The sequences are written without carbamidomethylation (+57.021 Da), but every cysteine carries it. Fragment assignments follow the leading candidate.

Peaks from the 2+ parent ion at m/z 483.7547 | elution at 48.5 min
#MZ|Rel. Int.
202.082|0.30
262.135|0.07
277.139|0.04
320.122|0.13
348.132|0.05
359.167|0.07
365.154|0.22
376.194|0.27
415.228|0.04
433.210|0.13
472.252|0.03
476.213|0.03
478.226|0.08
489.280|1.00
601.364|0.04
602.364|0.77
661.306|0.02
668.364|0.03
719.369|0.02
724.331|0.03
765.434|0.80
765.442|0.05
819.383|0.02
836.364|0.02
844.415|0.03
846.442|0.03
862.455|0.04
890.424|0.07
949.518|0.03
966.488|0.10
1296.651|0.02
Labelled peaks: 376.194 y3 +NSR, 489.280 y4 +L, 602.364 y5 +L, 765.434 y6 +Y, 202.082 b2 +SN, 478.226 b4 +YL, 359.167 y3-NH3, 472.252 y4-NH3, 862.455 y7-NH3
Shortlist:
#1 SNYLLNSR	99%
Modifications: none; Calculated monoisotopic mass: 965.4930 Da; Explained intensity: 73%; Bonds covered: 4 of 7; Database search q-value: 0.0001

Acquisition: The sample derives from Xenopus laevis. Sample details: material: chromatin immunoprecipitate from sperm nuclei replicated in egg extract; extract: formaldehyde cross-linked chromatin immunoprecipitation, in-gel tryptic digest. Proteins were cut into peptides with trypsin. Mass spectrometer: TripleTOF 4600.